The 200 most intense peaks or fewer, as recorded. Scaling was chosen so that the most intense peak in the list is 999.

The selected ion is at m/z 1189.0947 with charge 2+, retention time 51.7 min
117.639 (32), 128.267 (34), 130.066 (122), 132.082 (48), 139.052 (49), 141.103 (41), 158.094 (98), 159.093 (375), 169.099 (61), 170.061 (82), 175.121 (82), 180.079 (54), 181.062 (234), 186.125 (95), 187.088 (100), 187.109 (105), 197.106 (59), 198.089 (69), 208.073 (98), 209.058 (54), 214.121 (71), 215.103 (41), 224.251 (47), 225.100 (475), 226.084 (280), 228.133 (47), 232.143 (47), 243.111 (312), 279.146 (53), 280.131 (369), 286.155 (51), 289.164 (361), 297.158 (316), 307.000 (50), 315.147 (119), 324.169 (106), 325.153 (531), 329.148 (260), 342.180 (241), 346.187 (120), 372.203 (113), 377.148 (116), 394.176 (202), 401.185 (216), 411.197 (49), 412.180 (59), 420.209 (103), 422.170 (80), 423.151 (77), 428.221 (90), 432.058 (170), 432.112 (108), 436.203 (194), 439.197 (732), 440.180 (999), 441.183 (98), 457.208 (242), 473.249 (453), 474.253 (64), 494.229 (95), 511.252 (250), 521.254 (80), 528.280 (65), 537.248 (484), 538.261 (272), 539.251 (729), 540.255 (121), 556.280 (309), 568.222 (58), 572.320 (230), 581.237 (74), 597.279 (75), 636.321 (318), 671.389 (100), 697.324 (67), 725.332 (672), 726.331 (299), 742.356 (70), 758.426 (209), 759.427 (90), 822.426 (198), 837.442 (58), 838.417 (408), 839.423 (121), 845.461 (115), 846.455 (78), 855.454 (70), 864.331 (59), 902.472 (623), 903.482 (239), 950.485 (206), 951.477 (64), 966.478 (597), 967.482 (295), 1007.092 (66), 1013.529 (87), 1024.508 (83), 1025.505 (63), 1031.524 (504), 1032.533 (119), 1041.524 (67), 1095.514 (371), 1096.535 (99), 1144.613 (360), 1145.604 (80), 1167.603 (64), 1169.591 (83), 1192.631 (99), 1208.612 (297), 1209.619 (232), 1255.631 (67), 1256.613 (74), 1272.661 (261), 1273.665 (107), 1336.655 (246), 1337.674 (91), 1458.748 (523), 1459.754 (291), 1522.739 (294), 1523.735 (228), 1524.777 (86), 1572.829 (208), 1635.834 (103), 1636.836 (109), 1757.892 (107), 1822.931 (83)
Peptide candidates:
1. QNVDVWLWQLEGSSVVTM[Oxidation]GGR (high, 99%)
Chemical formula: C104H161N29O33S; Matched intensity: 78%; Backbone bonds with an ion: 17 of 20; Protein match: 3-hydroxyanthranilate 3,4-dioxygenase (HAAO, P46952); Location: 224-244; Protein's organism: Homo sapiens; Neutral mass: 2376.175 Da
Ion assignments: 158.094 -> y1-NH3, 159.093 -> immonium W, 169.099 -> internal-SV-H2O, 175.121 -> y1, 186.125 -> internal-NV-CO, 187.109 -> internal-SV, 214.121 -> internal-NV, 215.103 -> internal-VD, 225.100 -> b2-H2O, 226.084 -> b2-NH3, 232.143 -> y2, 243.111 -> b2, 286.155 -> internal-VW, 289.164 -> y3, 315.147 -> internal-WQ, 324.169 -> b3-H2O, 325.153 -> b3-NH3, 329.148 -> internal-NVD, 342.180 -> b3, 372.203 -> y4-CH4SO, 401.185 -> internal-DVW, 428.221 -> internal-NVDV, 436.203 -> y4, 439.197 -> b4-H2O, 440.180 -> b4-NH3, 441.183 -> b4-NH3 M+1, 457.208 -> b4, 473.249 -> y5-CH4SO, 474.253 -> y5-CH4SO M+1, 528.280 -> a5, 537.248 -> y5, 538.261 -> b5-H2O, 539.251 -> b5-NH3, 540.255 -> b5-NH3 M+1, 556.280 -> b5, 572.320 -> y6-CH4SO, 636.321 -> y6, 671.389 -> y7-CH4SO, 725.332 -> b6-NH3, 726.331 -> b6-NH3 M+1, 742.356 -> b6, 758.426 -> y8-CH4SO, 759.427 -> y8-CH4SO M+1, 822.426 -> y8, 837.442 -> b7-H2O, 838.417 -> b7-NH3, 839.423 -> b7-NH3 M+1, 845.461 -> y9-CH4SO, 855.454 -> b7, 902.472 -> y10-CH4SO, 903.482 -> y10-CH4SO M+1, 966.478 -> y10, 967.482 -> y10 M+1, 1013.529 -> a8, 1024.508 -> b8-NH3, 1025.505 -> b8-NH3 M+1, 1031.524 -> y11-CH4SO, 1032.533 -> y11-CH4SO M+1, 1041.524 -> b8, 1095.514 -> y11, 1144.613 -> y12-CH4SO, 1169.591 -> b9, 1208.612 -> y12, 1209.619 -> y12 M+1, 1272.661 -> y13-CH4SO, 1273.665 -> y13-CH4SO M+1, 1336.655 -> y13, 1458.748 -> y14-CH4SO, 1459.754 -> y14-CH4SO M+1, 1522.739 -> y14, 1523.735 -> y14 M+1, 1635.834 -> y15, 1636.836 -> y15 M+1, 1822.931 -> b16-H2O

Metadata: Organism(s): Homo sapiens. Cleaved with trypsin. For these spectra the fragmentation method was HCD.